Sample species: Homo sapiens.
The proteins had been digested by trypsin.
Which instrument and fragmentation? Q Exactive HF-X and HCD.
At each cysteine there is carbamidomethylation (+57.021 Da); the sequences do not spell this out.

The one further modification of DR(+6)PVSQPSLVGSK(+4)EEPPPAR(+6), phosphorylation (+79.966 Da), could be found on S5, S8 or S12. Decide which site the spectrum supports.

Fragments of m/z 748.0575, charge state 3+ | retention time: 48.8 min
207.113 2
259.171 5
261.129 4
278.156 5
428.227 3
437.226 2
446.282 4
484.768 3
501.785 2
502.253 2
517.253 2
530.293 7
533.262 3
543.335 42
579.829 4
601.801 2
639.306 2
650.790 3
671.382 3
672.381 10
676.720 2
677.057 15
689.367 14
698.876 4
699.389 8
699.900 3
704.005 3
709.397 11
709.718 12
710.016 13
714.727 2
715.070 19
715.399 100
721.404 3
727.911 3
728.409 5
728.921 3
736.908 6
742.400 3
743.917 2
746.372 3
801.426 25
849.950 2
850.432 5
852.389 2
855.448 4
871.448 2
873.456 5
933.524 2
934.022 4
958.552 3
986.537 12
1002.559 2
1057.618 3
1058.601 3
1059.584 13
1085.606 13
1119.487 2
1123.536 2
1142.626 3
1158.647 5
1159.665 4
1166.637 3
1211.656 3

The modified residue is S12: DR(+6)PVSQPSLVGS(ph)K(+4)EEPPPAR(+6). Evidence: b8 at 873.456, b9 at 986.537 and b10 at 1085.606. Fits S12. Does not fit S8. There is a fit between b6 at 689.367, b9 at 986.537 and b10 at 1085.606 and S12, and none between b6 at 689.367, b9 at 986.537 and b10 at 1085.606 and S5.

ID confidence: 0.99
Peak assignments:
| m/z | ion |
|---|---|
| 446.28 | y4 |
| 543.34 | y5 |
| 672.38 | y6 |
| 801.43 | y7 |
| 709.72 | y19+++ |
| 278.16 | b2 |
| 689.37 | b6 |
| 873.46 | b8 |
| 437.23 | b8++ |
| 986.54 | b9 |
| 1085.61 | b10 |
| 1142.63 | b11 |
| 1002.56 | y9-H3PO4 |
| 501.79 | y9-H3PO4++ |
| 1059.58 | y10-H3PO4 |
| 530.29 | y10-H3PO4++ |
| 1158.65 | y11-H3PO4 |
| 579.83 | y11-H3PO4++ |
| 728.41 | y14-H3PO4++ |
| 934.02 | y18-H3PO4++ |
| 261.13 | b2-NH3 |
| 855.45 | b8-H2O |
| 428.23 | b8-H2O++ |
| 484.77 | b9-H2O++ |
| 1211.66 | b12-H3PO4 |
| 736.91 | b14-H3PO4++ |
| 849.95 | b16-H3PO4++ |
| 715.40 | precursor-H3PO4+++ |